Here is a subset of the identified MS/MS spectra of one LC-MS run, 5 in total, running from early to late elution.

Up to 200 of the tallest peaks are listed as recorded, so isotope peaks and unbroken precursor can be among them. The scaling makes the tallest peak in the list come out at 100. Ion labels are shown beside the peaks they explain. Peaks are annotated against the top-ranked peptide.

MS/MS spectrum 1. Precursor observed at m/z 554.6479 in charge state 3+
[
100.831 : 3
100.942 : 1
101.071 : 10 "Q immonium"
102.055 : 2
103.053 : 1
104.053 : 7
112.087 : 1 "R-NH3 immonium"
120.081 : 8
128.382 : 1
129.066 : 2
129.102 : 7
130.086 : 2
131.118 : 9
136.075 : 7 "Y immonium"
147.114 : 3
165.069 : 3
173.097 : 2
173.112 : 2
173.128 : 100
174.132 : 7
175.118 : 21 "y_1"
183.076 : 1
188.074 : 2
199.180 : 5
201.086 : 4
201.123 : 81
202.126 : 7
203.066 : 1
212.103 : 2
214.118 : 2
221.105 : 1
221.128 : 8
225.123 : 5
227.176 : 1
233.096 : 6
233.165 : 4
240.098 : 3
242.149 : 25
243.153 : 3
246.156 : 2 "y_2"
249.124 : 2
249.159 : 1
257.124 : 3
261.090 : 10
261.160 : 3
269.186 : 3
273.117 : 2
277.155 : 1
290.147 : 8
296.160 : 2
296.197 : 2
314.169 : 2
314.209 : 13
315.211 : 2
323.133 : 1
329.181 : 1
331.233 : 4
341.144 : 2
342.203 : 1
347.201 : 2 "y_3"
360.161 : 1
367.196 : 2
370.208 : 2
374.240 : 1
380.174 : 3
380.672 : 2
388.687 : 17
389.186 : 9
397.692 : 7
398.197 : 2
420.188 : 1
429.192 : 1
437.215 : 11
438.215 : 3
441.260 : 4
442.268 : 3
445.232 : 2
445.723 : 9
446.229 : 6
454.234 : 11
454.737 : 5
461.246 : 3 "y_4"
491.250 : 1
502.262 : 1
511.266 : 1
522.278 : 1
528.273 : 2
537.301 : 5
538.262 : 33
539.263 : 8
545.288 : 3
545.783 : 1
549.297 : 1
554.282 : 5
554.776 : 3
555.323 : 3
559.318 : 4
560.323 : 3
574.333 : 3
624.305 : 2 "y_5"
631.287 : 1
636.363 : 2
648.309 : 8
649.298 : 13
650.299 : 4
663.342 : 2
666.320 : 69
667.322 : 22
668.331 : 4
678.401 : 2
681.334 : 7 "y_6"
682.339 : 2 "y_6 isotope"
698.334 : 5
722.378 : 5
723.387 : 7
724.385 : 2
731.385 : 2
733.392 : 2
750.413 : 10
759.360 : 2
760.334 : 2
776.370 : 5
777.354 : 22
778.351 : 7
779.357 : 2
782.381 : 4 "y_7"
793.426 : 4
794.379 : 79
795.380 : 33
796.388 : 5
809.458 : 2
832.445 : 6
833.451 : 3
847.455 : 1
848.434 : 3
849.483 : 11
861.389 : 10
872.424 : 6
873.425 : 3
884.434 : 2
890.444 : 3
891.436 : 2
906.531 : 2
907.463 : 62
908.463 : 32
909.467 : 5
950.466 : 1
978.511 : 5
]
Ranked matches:
1) KIGIIGLGQTGYNTAR (90%)
Intensity explained: 6%
Bonds covered: 7 of 15
Residues the ladder does not order: K1-Q9
Probable co-eluting peptide: SLLQQTFDR, 2+, precursor 554.29. Ions: b_2 (201.123), y_2 (290.147), b_3 (314.209), y_3 (437.215), b_4 (442.268), y_4 (538.262), y_5 (666.320), y_6 (794.379), y_7 (907.463)

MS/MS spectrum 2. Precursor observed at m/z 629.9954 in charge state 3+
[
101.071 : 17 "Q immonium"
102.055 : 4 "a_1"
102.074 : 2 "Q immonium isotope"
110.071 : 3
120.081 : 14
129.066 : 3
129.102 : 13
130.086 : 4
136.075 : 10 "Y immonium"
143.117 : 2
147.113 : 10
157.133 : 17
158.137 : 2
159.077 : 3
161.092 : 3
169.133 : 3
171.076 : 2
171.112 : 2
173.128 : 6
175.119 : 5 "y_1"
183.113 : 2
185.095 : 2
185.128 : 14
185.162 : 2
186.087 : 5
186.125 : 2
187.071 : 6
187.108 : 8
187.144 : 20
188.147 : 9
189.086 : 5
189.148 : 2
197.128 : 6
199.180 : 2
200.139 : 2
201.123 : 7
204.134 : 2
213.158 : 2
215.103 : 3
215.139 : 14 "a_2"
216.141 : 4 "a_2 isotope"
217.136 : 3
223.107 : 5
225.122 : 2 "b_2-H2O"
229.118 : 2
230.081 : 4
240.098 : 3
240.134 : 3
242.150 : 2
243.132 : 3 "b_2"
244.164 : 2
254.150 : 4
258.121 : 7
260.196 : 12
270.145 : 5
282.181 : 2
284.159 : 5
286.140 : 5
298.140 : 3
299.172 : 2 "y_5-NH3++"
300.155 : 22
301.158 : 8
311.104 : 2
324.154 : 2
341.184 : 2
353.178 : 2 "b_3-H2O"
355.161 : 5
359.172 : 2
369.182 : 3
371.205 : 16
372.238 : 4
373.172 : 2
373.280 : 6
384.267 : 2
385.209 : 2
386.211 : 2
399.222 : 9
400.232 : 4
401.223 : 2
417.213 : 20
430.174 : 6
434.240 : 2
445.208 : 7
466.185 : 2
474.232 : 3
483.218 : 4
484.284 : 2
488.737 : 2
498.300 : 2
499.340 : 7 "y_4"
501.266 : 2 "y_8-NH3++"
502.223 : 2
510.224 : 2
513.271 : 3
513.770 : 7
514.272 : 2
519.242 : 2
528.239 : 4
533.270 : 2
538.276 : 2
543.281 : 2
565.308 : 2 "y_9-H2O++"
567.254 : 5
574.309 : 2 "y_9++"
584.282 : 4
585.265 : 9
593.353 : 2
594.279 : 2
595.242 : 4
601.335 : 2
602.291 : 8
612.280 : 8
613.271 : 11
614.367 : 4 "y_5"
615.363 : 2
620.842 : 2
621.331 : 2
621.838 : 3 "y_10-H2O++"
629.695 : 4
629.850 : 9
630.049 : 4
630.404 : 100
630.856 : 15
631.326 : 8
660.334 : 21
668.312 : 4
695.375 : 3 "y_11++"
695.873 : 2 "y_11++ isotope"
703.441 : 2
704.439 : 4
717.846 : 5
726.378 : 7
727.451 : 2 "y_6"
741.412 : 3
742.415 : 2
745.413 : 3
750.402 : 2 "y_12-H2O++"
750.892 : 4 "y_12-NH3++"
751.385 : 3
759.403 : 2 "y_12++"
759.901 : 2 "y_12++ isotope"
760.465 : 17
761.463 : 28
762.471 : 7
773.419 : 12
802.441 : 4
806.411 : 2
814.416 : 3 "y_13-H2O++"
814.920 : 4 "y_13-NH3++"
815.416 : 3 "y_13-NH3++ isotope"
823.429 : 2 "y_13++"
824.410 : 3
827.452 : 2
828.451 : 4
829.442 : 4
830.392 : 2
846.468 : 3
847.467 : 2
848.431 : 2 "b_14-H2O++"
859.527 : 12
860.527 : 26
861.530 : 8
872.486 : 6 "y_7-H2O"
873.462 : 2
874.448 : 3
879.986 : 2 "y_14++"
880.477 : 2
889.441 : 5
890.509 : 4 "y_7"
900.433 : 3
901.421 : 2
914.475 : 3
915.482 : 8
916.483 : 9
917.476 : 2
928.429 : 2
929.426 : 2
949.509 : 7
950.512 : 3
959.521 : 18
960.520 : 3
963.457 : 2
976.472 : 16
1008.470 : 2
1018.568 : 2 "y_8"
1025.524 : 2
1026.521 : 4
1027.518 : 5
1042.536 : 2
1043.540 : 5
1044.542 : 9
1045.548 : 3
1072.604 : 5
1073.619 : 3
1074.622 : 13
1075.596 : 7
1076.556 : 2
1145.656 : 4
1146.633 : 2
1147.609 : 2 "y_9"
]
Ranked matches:
1) EIQQELEQYIDPVKR (90%)
Intensity explained: 12%
Bonds covered: 11 of 14
Residues the ladder does not order: E5-L6, P12-K14
Probable co-eluting peptide: LADVVGSTAALLK, 2+, precursor 629.37. Ions: y_1 (147.113), b_2 (185.128), y_2 (260.196), b_3 (300.155), y_3 (373.280), b_4 (399.222), y_7 (703.441), y_9 (859.527), y_11 (1073.619)

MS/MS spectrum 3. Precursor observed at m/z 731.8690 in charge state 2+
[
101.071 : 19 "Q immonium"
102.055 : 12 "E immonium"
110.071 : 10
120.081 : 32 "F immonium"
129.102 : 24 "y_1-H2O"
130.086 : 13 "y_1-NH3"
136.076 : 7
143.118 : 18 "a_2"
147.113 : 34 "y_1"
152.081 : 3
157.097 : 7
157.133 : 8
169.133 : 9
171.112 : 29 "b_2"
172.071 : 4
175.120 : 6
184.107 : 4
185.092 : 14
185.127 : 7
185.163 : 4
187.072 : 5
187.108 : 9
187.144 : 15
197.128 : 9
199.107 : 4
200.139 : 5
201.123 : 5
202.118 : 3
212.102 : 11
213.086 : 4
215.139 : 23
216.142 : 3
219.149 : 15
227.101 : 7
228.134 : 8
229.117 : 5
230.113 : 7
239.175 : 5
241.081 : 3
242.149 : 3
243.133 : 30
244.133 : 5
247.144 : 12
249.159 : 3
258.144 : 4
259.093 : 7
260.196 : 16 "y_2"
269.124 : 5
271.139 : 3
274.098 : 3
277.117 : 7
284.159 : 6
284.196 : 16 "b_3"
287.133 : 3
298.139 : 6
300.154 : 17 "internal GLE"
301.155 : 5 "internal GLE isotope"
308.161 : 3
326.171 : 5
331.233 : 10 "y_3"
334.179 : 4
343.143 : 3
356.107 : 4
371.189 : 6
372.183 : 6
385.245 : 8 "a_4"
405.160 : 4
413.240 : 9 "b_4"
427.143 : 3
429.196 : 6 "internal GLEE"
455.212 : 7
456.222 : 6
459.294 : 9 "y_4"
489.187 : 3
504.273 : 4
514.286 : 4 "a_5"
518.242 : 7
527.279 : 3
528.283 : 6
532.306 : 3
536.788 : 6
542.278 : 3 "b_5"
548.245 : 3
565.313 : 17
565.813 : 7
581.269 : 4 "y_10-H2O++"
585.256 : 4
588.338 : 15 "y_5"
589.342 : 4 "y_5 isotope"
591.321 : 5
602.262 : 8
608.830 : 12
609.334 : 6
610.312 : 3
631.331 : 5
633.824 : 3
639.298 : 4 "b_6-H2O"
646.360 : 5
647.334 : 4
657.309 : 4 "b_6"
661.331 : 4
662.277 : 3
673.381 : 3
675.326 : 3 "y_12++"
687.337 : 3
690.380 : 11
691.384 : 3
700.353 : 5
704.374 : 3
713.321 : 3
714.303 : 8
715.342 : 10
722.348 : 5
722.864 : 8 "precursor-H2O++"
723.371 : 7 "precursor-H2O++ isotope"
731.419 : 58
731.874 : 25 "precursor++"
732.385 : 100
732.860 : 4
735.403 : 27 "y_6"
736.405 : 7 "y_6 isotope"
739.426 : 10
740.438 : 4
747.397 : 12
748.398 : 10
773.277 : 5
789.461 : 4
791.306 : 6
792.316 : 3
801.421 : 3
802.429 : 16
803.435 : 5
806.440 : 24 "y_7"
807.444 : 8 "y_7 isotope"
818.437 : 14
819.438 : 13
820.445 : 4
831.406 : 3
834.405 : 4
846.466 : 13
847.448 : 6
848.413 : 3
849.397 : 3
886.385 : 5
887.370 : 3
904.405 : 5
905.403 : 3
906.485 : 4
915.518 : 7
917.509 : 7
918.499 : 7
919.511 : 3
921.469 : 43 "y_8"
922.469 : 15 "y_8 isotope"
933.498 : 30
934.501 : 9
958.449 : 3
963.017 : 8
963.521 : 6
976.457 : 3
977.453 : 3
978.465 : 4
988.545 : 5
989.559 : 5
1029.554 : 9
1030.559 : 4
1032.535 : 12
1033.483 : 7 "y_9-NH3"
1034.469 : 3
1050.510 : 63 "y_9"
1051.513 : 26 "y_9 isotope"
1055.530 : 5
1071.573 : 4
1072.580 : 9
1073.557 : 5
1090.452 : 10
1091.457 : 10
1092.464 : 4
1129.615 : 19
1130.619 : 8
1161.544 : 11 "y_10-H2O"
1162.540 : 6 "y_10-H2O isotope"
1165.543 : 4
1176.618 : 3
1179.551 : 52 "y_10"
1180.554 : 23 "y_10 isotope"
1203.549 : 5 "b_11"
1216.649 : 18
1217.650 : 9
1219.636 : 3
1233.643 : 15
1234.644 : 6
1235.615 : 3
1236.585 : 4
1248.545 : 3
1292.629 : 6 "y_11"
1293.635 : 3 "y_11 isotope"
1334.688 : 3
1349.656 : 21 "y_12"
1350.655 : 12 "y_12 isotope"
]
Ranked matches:
1) LGLEEDAFEQAIK (90%)
Intensity explained: 38%
Bonds covered: 12 of 12
Residues the ladder does not order: none
Probable co-eluting peptide: SGETEDATIADIAVATNSGQIK, 3+, precursor 731.03. Ions: y_5 (532.306), y_7 (747.397), b_8 (791.306), y_8 (818.437), y_9 (917.509), y_10 (988.545), b_11 (1090.452), y_12 (1216.649)

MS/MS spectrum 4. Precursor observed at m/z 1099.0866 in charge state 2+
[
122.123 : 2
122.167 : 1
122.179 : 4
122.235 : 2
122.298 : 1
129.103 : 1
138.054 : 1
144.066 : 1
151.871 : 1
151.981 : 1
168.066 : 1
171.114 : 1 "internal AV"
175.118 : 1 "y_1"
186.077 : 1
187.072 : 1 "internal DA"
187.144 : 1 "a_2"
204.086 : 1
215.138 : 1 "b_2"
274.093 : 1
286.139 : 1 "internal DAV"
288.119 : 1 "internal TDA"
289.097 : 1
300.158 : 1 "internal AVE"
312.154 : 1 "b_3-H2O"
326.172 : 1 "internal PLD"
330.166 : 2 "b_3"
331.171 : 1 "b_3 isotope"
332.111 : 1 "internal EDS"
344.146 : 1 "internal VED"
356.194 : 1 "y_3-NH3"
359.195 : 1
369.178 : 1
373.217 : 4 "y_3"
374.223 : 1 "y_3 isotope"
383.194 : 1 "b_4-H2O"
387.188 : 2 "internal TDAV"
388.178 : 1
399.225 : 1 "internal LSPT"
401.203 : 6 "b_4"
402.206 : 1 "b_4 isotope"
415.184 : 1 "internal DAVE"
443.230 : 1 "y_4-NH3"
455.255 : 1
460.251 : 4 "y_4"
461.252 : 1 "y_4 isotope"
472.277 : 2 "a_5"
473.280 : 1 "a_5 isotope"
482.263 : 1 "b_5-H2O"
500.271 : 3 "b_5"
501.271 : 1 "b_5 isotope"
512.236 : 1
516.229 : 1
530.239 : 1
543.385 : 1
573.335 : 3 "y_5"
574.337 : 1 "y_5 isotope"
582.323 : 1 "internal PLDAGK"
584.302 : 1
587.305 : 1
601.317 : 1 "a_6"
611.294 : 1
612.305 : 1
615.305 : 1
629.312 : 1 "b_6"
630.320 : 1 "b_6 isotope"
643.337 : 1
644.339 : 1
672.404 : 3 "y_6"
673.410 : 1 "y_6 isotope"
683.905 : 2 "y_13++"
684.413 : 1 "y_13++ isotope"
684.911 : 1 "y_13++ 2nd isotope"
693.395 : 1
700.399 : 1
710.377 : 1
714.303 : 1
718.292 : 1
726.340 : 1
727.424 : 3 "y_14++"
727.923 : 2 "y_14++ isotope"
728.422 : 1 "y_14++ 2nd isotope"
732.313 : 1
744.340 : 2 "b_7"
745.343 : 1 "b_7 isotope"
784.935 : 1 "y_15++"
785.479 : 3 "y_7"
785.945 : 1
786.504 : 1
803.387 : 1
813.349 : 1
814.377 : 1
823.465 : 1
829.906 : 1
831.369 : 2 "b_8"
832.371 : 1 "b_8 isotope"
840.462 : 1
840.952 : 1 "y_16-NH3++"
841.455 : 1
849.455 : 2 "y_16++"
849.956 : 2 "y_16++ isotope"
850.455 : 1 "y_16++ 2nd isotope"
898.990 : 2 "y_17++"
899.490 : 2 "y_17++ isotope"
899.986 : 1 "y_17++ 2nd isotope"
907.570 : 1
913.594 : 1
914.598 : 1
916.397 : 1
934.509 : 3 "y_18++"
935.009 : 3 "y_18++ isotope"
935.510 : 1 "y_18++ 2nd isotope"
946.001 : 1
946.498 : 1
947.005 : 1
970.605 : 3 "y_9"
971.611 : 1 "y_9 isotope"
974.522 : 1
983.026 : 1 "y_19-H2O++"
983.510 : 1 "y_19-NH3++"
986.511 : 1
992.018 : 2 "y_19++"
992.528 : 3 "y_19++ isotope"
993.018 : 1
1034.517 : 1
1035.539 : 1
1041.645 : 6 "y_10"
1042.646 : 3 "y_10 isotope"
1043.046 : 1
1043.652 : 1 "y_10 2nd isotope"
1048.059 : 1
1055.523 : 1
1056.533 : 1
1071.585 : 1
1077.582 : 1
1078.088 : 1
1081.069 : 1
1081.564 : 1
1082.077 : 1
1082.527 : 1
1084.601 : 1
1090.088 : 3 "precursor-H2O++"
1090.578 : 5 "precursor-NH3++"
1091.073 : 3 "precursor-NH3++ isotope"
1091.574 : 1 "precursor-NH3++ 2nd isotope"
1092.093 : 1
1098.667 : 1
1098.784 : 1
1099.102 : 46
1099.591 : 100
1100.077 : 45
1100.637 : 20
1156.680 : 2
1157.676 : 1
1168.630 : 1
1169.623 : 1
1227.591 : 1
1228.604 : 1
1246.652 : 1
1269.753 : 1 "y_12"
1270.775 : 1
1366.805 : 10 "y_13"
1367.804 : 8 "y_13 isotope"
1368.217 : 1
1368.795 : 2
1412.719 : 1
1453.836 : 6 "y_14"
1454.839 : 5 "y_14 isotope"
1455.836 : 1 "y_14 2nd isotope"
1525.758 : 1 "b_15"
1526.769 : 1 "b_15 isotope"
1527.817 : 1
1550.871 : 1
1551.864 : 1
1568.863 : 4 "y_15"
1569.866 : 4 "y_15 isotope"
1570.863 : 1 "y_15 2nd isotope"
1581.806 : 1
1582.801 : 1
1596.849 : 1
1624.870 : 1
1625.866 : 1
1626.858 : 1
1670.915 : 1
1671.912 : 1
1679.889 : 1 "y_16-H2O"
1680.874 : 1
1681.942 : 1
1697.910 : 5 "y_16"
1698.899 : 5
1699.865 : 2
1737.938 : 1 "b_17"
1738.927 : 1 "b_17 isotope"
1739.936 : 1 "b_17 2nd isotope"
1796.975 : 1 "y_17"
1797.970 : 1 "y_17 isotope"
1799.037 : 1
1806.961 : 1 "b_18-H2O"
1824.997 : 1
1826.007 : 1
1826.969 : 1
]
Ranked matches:
1) LTDAVEDSPLDAGKLVLSPTR (99%)
Intensity explained: 38%
Bonds covered: 16 of 20
Residues the ladder does not order: L1-T2, L10-D11, G13-K14, P19-T20

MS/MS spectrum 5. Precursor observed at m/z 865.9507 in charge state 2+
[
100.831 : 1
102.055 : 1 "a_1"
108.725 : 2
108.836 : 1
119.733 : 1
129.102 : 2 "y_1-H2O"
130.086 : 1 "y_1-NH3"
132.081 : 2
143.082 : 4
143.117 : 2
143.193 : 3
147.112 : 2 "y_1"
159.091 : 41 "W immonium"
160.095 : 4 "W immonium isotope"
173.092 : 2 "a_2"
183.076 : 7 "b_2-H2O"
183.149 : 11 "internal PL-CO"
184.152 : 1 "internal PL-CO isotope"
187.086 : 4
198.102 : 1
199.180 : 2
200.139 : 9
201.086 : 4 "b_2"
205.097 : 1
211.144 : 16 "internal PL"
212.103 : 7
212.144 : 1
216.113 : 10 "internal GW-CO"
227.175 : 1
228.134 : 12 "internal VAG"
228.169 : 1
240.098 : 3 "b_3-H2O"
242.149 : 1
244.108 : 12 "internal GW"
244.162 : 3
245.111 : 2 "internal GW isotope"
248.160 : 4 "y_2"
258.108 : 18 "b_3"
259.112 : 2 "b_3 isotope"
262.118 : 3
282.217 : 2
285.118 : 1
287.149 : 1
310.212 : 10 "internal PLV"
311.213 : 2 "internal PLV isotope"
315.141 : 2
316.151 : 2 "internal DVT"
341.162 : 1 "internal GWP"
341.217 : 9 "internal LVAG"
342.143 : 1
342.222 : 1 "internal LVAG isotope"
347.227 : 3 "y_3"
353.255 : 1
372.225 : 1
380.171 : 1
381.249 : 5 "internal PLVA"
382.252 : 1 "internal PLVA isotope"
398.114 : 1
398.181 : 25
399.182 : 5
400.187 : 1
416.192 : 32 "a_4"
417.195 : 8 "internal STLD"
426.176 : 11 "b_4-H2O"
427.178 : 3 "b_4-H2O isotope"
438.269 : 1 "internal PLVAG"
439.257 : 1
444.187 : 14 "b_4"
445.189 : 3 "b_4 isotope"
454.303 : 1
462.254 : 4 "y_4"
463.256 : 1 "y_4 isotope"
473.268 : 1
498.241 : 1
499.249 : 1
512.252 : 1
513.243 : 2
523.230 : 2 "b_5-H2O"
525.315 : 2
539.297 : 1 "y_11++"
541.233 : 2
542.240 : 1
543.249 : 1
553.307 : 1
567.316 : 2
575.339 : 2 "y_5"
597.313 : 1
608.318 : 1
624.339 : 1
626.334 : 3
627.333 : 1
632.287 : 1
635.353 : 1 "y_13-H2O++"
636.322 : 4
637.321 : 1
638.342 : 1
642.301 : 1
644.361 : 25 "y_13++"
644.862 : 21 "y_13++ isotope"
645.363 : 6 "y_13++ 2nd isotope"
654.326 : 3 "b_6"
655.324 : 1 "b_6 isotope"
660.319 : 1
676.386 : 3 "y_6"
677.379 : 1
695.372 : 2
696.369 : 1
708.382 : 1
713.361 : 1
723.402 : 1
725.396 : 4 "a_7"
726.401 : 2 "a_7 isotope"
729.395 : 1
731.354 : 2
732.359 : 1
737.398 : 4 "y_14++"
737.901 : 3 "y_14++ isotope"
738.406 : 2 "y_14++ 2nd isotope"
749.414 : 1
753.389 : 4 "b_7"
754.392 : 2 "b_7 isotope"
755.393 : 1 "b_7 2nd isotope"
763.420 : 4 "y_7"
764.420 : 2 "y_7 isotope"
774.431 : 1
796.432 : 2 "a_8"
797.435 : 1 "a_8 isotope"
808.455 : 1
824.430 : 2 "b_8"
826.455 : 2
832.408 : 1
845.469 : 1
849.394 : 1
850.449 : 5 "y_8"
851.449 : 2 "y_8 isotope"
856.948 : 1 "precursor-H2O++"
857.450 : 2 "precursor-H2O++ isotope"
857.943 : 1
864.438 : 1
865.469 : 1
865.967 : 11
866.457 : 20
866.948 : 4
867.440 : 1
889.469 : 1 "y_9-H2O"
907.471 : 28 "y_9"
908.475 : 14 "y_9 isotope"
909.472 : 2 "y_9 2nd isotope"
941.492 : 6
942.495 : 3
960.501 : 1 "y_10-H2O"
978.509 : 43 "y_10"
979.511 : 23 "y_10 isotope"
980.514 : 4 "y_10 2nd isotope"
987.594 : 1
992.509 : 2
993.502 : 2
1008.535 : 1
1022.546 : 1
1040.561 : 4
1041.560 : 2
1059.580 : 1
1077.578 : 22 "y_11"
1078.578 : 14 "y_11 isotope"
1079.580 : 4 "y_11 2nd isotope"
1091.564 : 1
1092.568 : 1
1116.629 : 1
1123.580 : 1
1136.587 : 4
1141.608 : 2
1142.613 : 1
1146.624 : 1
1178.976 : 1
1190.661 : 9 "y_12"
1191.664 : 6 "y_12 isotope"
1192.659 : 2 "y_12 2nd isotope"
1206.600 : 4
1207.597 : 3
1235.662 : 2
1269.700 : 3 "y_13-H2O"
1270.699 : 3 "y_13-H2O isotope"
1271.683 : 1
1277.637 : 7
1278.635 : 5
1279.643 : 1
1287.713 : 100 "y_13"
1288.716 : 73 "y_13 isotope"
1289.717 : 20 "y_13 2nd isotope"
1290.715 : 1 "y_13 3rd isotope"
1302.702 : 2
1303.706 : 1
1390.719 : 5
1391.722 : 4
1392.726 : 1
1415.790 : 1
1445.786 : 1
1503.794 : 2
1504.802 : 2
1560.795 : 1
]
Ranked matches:
1) EAGWPLVAGSSTLDVTK (99%)
Intensity explained: 74%
Bonds covered: 15 of 16
Residues the ladder does not order: E1-A2

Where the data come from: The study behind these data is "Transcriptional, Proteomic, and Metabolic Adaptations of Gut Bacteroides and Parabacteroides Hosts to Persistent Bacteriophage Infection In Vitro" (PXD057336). Proteins were proteolysed with trypsin. The mass spectrometer used was Orbitrap Exploris 480, with HCD as the fragmentation method.